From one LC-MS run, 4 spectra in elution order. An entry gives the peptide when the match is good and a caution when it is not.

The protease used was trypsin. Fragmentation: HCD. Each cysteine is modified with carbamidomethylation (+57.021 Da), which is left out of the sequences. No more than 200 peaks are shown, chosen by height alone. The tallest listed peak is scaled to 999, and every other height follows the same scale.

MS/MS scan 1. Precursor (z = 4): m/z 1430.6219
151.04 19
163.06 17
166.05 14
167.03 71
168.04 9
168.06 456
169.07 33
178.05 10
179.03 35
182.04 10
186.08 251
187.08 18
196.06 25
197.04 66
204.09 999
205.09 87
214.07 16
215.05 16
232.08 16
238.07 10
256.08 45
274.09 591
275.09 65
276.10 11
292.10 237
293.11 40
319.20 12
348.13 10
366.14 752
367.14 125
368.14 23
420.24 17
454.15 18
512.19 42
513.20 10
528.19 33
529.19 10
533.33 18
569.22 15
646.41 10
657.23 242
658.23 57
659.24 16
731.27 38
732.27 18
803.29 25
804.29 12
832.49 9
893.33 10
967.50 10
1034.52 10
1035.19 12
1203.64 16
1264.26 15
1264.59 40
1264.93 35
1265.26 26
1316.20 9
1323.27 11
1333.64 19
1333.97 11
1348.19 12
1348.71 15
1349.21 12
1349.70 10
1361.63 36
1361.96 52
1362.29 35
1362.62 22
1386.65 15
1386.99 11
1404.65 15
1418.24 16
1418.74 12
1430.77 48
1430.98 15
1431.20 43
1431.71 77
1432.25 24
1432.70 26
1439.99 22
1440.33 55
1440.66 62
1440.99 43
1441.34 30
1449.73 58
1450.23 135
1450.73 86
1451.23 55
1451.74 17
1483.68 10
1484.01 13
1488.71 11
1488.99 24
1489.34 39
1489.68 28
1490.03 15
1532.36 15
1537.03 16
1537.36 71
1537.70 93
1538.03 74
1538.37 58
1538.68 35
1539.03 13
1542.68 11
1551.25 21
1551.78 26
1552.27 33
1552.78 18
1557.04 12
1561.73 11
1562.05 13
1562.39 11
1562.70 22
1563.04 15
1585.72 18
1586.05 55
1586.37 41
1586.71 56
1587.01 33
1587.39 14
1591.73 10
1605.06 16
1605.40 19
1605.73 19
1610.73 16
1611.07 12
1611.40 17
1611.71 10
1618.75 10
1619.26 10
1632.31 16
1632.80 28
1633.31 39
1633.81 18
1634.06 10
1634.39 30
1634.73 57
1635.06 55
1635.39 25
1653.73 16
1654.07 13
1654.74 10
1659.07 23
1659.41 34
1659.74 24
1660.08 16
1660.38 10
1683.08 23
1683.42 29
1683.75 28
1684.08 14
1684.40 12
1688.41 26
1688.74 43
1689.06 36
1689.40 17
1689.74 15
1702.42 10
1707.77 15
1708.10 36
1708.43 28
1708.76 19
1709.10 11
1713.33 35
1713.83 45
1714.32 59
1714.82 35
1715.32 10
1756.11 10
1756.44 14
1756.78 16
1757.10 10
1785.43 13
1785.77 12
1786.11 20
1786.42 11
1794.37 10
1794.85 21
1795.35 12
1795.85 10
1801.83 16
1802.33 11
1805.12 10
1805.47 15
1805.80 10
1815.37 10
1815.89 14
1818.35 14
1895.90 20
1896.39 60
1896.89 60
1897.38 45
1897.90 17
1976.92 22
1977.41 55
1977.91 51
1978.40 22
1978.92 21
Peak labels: 168.06 ox HexNAc-2H2O | 169.07 ox HexNAc-2H2O M+1 | 186.08 ox HexNAc-H2O | 187.08 ox HexNAc-H2O M+1 | 204.09 ox HexNAc | 205.09 ox HexNAc M+1 | 274.09 ox NeuAc-H2O | 275.09 ox NeuAc-H2O M+1 | 276.10 ox NeuAc-H2O M+2 | 292.10 ox NeuAc | 293.11 ox NeuAc M+1 | 319.20 y3 | 366.14 ox HexHexNAc | 367.14 ox HexHexNAc M+1 | 368.14 ox HexHexNAc M+2 | 420.24 y4 | 512.19 ox HexHexNAcFuc | 513.20 ox HexHexNAcFuc M+1 | 528.19 ox Hex2HexNAc | 529.19 ox Hex2HexNAc M+1 | 533.33 y5 | 646.41 y6 | 657.23 ox HexHexNAcNeuAc | 658.23 ox HexHexNAcNeuAc M+1 | 659.24 ox HexHexNAcNeuAc M+2 | 1203.64 y10 | 1348.19 Y0(2+) | 1449.73 Y1(2+) | 1450.23 Y1(2+) M+1 | 1450.73 Y1(2+) M+2 | 1451.23 Y1(2+) M+3 | 1632.31 Y3(2+) | 1632.80 Y3(2+) M+1 | 1633.31 Y3(2+) M+2 | 1633.81 Y3(2+) M+3 | 1713.33 Y4(2+) | 1713.83 Y4(2+) M+1 | 1714.32 Y4(2+) M+2 | 1714.82 Y4(2+) M+3
First choice: M(+15.99)VSHHNLTTGATLINEQWLLTTAK with an N-glycan of about 3024 Da, composition not settled (probable, 90%)

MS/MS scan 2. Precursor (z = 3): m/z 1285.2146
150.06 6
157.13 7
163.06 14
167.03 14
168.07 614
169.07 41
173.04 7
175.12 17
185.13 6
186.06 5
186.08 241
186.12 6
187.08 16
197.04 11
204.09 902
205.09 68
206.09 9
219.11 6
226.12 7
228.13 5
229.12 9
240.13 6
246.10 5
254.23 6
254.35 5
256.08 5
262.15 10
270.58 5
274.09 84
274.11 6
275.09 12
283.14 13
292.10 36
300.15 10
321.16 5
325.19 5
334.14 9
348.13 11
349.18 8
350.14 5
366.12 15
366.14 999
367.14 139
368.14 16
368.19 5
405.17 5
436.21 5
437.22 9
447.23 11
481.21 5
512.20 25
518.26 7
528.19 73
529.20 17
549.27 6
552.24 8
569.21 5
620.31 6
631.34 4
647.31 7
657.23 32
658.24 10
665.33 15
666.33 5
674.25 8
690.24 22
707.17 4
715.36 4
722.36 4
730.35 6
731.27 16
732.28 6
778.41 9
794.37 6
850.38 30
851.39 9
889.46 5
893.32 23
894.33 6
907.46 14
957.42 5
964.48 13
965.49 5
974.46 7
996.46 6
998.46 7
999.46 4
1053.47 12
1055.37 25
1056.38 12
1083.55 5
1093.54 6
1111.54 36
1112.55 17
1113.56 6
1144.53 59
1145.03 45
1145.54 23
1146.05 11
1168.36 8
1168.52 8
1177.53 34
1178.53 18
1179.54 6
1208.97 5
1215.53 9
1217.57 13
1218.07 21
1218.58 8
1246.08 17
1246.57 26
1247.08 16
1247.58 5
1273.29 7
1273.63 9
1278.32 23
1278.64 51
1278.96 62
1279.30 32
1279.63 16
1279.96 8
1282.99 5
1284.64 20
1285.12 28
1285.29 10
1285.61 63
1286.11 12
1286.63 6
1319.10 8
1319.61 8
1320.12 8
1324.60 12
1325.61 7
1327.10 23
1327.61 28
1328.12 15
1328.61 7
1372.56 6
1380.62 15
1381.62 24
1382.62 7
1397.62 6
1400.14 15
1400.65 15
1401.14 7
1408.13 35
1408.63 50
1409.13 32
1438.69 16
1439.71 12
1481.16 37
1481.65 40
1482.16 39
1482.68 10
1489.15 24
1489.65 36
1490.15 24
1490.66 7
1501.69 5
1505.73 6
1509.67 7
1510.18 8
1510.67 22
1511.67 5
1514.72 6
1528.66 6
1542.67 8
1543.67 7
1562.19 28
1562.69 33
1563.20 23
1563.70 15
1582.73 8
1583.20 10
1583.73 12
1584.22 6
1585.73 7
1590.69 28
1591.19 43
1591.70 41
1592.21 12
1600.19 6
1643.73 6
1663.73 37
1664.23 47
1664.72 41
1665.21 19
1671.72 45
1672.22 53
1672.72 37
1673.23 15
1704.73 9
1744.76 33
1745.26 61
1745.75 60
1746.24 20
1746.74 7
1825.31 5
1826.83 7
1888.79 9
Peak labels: 157.13 internal-AL-CO | 168.07 ox HexNAc-2H2O | 169.07 ox HexNAc-2H2O M+1 | 175.12 y1 | 185.13 internal-AL | 186.08 ox HexNAc-H2O | 187.08 ox HexNAc-H2O M+1 | 204.09 ox HexNAc | 205.09 ox HexNAc M+1 | 206.09 ox HexNAc M+2 | 219.11 internal-AF | 300.15 internal-LEG | 334.14 internal-DAF | 366.14 ox HexHexNAc | 367.14 ox HexHexNAc M+1 | 368.14 ox HexHexNAc M+2 | 437.22 internal-AFFA | 447.23 b4 | 481.21 internal-DAFF | 512.20 ox HexHexNAcFuc | 528.19 ox Hex2HexNAc | 529.20 ox Hex2HexNAc M+1 | 665.33 b6 | 666.33 b6 M+1 | 907.46 b8 | 964.48 b9 | 965.49 b9 M+1 | 1083.55 a10 | 1111.54 b10 | 1112.55 b10 M+1 | 1113.56 b10 M+2 | 1144.53 Y1(2+) | 1145.03 Y1(2+) M+1 | 1145.54 Y1(2+) M+2 | 1217.57 Y1+Fuc(2+) | 1218.07 Y1+Fuc(2+) M+1 | 1218.58 Y1+Fuc(2+) M+2 | 1246.08 Y2(2+) | 1327.10 Y3(2+) | 1327.61 Y3(2+) M+1 | 1328.12 Y3(2+) M+2 | 1328.61 Y3(2+) M+3 | 1408.13 Y4(2+) | 1408.63 Y4(2+) M+1 | 1409.13 Y4(2+) M+2 | 1438.69 b13 | 1489.15 Y5(2+) | 1489.65 Y5(2+) M+1 | 1490.15 Y5(2+) M+2 | 1490.66 Y5(2+) M+3
First choice: LDAFFALEGFPTEPNSSSR with an N-glycan of about 1769 Da, composition not settled (probable, 90%)

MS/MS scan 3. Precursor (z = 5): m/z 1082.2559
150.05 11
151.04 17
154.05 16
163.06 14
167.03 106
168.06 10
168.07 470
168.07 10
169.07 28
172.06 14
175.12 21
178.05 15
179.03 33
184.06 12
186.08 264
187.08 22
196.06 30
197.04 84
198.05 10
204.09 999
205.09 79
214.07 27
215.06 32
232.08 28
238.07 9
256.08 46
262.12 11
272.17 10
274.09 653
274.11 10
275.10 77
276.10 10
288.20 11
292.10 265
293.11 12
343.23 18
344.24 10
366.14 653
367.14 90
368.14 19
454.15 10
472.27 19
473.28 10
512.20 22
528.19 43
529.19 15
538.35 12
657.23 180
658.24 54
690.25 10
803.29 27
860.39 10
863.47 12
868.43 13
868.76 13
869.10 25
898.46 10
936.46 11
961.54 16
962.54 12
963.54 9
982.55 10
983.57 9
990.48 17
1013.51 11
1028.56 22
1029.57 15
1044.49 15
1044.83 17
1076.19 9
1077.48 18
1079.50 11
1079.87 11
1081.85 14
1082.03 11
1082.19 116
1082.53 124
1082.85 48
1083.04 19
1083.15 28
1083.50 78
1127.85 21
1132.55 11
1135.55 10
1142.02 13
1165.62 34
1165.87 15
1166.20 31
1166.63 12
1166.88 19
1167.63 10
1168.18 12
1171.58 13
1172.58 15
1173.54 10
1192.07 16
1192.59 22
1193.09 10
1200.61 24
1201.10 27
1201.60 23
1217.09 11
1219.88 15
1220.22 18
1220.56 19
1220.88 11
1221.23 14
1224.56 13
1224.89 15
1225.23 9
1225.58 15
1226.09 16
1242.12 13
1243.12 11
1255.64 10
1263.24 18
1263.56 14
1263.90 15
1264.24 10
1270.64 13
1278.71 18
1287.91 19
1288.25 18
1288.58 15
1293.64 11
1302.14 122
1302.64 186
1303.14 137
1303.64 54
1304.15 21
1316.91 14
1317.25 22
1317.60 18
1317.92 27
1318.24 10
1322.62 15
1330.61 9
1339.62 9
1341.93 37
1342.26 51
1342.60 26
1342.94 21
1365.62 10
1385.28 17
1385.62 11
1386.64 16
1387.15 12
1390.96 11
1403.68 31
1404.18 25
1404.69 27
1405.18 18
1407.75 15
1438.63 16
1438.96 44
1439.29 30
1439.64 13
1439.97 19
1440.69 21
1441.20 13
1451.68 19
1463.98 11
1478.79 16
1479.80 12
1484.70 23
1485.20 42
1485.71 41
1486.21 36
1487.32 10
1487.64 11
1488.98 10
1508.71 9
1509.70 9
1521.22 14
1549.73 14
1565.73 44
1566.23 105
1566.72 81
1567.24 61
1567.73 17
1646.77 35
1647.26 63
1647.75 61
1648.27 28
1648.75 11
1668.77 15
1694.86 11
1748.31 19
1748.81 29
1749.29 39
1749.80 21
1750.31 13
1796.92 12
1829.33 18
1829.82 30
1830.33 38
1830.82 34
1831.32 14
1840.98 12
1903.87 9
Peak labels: 168.07 ox HexNAc-2H2O | 169.07 ox HexNAc-2H2O M+1 | 175.12 y1 | 186.08 ox HexNAc-H2O | 187.08 ox HexNAc-H2O M+1 | 204.09 ox HexNAc | 205.09 ox HexNAc M+1 | 262.12 b2 | 274.09 ox NeuAc-H2O | 275.10 ox NeuAc-H2O M+1 | 276.10 ox NeuAc-H2O M+2 | 288.20 y2 | 292.10 ox NeuAc | 293.11 ox NeuAc M+1 | 366.14 ox HexHexNAc | 367.14 ox HexHexNAc M+1 | 368.14 ox HexHexNAc M+2 | 512.20 ox HexHexNAcFuc | 528.19 ox Hex2HexNAc | 529.19 ox Hex2HexNAc M+1 | 538.35 y4 | 657.23 ox HexHexNAcNeuAc | 658.24 ox HexHexNAcNeuAc M+1 | 868.43 Y1(3+) | 868.76 Y1(3+) M+1 | 869.10 Y1(3+) M+2 | 898.46 y15(2+) | 1013.51 y17(2+) | 1028.56 y8 | 1029.57 y8 M+1 | 1165.62 y9 | 1166.63 y9 M+1 | 1167.63 y9 M+2 | 1200.61 Y0(2+) | 1201.10 Y0(2+) M+1 | 1201.60 Y0(2+) M+2 | 1278.71 y10 | 1302.14 Y1(2+) | 1302.64 Y1(2+) M+1 | 1303.14 Y1(2+) M+2 | 1303.64 Y1(2+) M+3 | 1403.68 Y2(2+) | 1404.18 Y2(2+) M+1 | 1404.69 Y2(2+) M+2 | 1405.18 Y2(2+) M+3 | 1407.75 y11 | 1478.79 y12 | 1479.80 y12 M+1 | 1484.70 Y3(2+) | 1485.20 Y3(2+) M+1 | 1485.71 Y3(2+) M+2 | 1486.21 Y3(2+) M+3 | 1565.73 Y4(2+) | 1566.23 Y4(2+) M+1 | 1566.72 Y4(2+) M+2 | 1567.24 Y4(2+) M+3 | 1646.77 Y5(2+) | 1647.26 Y5(2+) M+1 | 1647.75 Y5(2+) M+2 | 1648.27 Y5(2+) M+3 | 1694.86 y14
First choice: FN(+3007.06)LTETSEAEIHQSFQHLLR (probable, 90%)

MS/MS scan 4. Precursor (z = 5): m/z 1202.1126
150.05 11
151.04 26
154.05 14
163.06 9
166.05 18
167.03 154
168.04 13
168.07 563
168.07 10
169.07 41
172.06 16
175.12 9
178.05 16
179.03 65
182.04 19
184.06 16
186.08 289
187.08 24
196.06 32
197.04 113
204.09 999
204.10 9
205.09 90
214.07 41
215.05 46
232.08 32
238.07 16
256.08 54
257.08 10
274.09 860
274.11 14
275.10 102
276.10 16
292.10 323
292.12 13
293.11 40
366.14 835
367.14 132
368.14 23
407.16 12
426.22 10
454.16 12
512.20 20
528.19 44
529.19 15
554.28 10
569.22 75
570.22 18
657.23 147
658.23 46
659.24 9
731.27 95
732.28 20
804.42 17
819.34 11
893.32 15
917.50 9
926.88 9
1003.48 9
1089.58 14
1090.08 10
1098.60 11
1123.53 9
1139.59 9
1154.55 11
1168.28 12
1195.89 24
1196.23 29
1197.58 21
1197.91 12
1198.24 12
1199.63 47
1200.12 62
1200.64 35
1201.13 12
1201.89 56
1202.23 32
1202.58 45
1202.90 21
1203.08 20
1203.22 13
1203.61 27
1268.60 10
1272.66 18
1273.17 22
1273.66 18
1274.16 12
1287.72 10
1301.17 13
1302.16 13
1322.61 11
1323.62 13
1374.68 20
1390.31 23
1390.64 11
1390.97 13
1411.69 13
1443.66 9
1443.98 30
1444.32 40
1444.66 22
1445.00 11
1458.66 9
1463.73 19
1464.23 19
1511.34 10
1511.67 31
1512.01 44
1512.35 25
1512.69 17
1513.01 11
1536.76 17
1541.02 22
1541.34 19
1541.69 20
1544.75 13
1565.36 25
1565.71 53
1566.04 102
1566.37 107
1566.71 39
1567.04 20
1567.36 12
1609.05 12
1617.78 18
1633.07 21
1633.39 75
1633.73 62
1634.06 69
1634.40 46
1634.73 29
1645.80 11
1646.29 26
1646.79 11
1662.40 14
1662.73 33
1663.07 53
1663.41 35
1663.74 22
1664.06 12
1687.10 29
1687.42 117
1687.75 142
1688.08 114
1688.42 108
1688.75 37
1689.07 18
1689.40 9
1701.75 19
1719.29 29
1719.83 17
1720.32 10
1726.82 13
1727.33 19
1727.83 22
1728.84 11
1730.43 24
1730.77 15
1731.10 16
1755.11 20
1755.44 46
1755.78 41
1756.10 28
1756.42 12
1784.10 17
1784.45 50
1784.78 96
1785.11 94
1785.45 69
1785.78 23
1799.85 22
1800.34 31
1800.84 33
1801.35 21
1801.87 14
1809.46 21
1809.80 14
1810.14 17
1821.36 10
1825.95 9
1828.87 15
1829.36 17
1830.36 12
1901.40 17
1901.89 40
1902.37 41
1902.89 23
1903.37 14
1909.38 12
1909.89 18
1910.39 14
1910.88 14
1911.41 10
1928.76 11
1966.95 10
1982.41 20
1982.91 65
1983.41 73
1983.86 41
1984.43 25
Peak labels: nothing assigned
First choice: no confident match